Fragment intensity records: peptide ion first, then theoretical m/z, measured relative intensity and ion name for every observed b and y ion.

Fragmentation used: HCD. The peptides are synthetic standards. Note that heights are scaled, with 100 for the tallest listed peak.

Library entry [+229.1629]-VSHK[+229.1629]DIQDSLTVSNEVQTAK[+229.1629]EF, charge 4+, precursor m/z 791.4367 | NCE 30
166.086 = 1.2 = y1
461.266 = 0.4 = b8^3
476.769 = 0.4 = y6^2
490.277 = 0.8 = b9^3
513.311 = 0.8 = b5^2
527.972 = 0.8 = b10^3
561.654 = 2.3 = b11^3
569.853 = 1.2 = b6^2
594.677 = 0.8 = b12^3
623.688 = 1.2 = b13^3
633.882 = 0.8 = b7^2
652.387 = 3.9 = y3
661.702 = 1.2 = b14^3
691.396 = 2.7 = b8^2
704.716 = 9.3 = b15^3
723.424 = 4.3 = y4
734.912 = 1.6 = b9^2
737.739 = 0.8 = b16^3
791.420 = 100.0 = y12^2
824.472 = 5.8 = y5
841.978 = 5.0 = b11^2
891.512 = 3.9 = b12^2
935.028 = 2.3 = b13^2
952.530 = 5.8 = y6
992.049 = 1.6 = b14^2
1051.599 = 1.6 = y7
1056.571 = 6.6 = b15^2
1106.105 = 2.3 = b16^2

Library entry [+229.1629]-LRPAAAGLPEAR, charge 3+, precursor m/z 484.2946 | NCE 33
175.119 = 23.0 = y1
236.629 = 11.0 = y4^2
246.156 = 100.0 = y2
250.181 = 11.0 = b2^2
334.226 = 2.0 = b4^2
369.745 = 3.0 = b5^2
375.199 = 3.0 = y3
405.263 = 4.0 = b6^2
433.774 = 18.0 = b7^2
472.251 = 34.0 = y4
490.316 = 60.0 = b8^2
499.355 = 3.0 = b2
538.843 = 11.0 = b9^2
554.815 = 1.0 = y11^2
585.336 = 2.0 = y5
603.364 = 80.0 = b10^2
638.882 = 9.0 = b11^2
642.357 = 12.0 = y6
713.394 = 9.0 = y7
784.431 = 5.0 = y8
855.468 = 1.0 = y9
866.541 = 6.0 = b7
979.625 = 9.0 = b8

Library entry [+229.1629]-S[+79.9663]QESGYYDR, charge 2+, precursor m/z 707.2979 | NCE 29
175.119 = 100.0 = y1
290.146 = 6.0 = y2
397.169 = 27.0 = b1
453.209 = 7.0 = y3
525.227 = 3.0 = b2
616.273 = 3.0 = y4
654.270 = 18.0 = b3
673.294 = 10.0 = y5
741.302 = 2.0 = b4
760.326 = 21.0 = y6
798.323 = 5.0 = b5
889.369 = 6.0 = y7
961.387 = 7.0 = b6
1017.427 = 11.0 = y8
1239.477 = 11.0 = b8

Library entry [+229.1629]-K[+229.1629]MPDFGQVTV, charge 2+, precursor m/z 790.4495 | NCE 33
219.134 = 8.0 = y2
318.202 = 1.0 = y3
539.312 = 5.0 = b5^2
567.823 = 9.0 = b6^2
587.428 = 6.0 = b1
631.852 = 100.0 = b7^2
681.386 = 51.0 = b8^2
718.469 = 5.0 = b2
731.910 = 21.0 = b9^2
862.430 = 1.0 = y8
930.548 = 4.0 = b4
1077.617 = 1.0 = b5
1134.638 = 3.0 = b6
1262.697 = 5.0 = b7
1361.765 = 2.0 = b8

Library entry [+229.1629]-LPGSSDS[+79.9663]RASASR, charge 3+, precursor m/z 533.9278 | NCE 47
175.119 = 66.0 = y1
246.132 = 2.0 = y5^2
262.151 = 8.0 = y2
324.183 = 9.0 = y6^2
333.188 = 11.0 = y3
343.254 = 100.0 = b1
420.220 = 35.0 = y4
440.307 = 3.0 = b2
491.257 = 46.0 = y5
497.328 = 25.0 = b3
584.361 = 14.0 = b4
671.393 = 3.0 = b5
713.332 = 2.0 = b12^2
786.419 = 5.0 = b6

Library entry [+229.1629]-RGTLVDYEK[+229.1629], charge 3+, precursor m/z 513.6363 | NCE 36
193.639 = 2.0 = b1^2
222.150 = 1.0 = b2^2
272.674 = 5.0 = b3^2
329.216 = 9.0 = b4^2
334.694 = 2.0 = y3^2
376.276 = 30.0 = y1
378.750 = 11.0 = b5^2
386.271 = 2.0 = b1
436.264 = 100.0 = b6^2
505.318 = 31.0 = y2
517.795 = 5.0 = b7^2
544.340 = 2.0 = b3
582.317 = 7.0 = b8^2
657.424 = 9.0 = b4
668.382 = 45.0 = y3
756.493 = 4.0 = b5
783.409 = 28.0 = y4
871.520 = 15.0 = b6
882.477 = 4.0 = y5
1034.583 = 1.0 = b7
1163.626 = 2.0 = b8

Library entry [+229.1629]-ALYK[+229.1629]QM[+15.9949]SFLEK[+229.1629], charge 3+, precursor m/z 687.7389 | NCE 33
301.207 = 80.0 = b1
376.276 = 100.0 = y1
414.291 = 60.0 = b2
467.810 = 60.0 = b4^2
505.318 = 60.0 = y2
531.839 = 80.0 = b5^2
577.355 = 20.0 = b3
605.357 = 60.0 = b6^2
618.402 = 60.0 = y3
648.873 = 40.0 = b7^2
722.407 = 40.0 = b8^2
765.471 = 60.0 = y4
778.949 = 20.0 = b9^2
824.463 = 20.0 = y9^2
843.470 = 20.0 = b10^2
852.503 = 60.0 = y5
881.005 = 20.0 = y10^2

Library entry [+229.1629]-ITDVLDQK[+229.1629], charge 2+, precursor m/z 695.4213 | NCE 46
343.254 = 33.0 = b1
376.276 = 23.0 = y1
444.302 = 13.0 = b2
504.334 = 26.0 = y2
559.329 = 100.0 = b3
619.361 = 7.0 = y3
658.397 = 11.0 = b4
732.445 = 4.0 = y4
771.481 = 4.0 = b5
886.508 = 8.0 = b6
1047.588 = 2.0 = y7